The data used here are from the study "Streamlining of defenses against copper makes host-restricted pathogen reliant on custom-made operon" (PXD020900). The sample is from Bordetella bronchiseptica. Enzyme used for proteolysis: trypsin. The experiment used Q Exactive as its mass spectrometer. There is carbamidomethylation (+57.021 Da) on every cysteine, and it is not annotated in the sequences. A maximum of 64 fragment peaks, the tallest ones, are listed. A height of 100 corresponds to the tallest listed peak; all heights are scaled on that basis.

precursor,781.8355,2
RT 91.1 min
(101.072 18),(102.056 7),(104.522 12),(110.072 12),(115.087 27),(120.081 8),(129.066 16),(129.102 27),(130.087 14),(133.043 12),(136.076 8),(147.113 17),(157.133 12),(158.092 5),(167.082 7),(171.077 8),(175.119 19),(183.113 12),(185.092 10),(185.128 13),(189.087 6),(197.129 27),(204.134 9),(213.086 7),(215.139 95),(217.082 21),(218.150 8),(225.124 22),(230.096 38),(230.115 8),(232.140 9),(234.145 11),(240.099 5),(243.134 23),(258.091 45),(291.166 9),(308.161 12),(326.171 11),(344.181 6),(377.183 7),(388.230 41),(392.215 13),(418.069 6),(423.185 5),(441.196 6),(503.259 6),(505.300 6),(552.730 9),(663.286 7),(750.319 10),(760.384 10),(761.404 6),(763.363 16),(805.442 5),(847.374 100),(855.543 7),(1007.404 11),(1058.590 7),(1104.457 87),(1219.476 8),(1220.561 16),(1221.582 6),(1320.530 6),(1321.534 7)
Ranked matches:
#1 EITDPCPSCDGVGR [99%]
Mods: only the fixed ones
Precursor mass error: +4.1 ppm
Cleavages seen: 11 of 13
Observed mass: 1561.656 Da
Peaks accounted for: 175.119 is y1, 232.140 is y2, 388.230 is y4, 503.259 is y5, 663.286 is y6, 750.319 is y7, 847.374 is y8, 1007.404 is y9, 1104.457 is y10, 552.730 is y10^2, 1219.476 is y11, 1320.530 is y12, 243.134 is b2, 344.181 is b3, 158.092 is y1-17, 225.124 is b2-18, 326.171 is b3-18, 441.196 is b4-18, 102.056 is a1, 215.139 is a2, 167.082 is internal PS-18, 185.092 is internal PS, 189.087 is internal TD-28, 213.086 is internal DP, 217.082 is internal TD, 230.096 is internal PC-28, 258.091 is internal PC, 133.043 is imm. C(cam), 1321.534 is y12 13C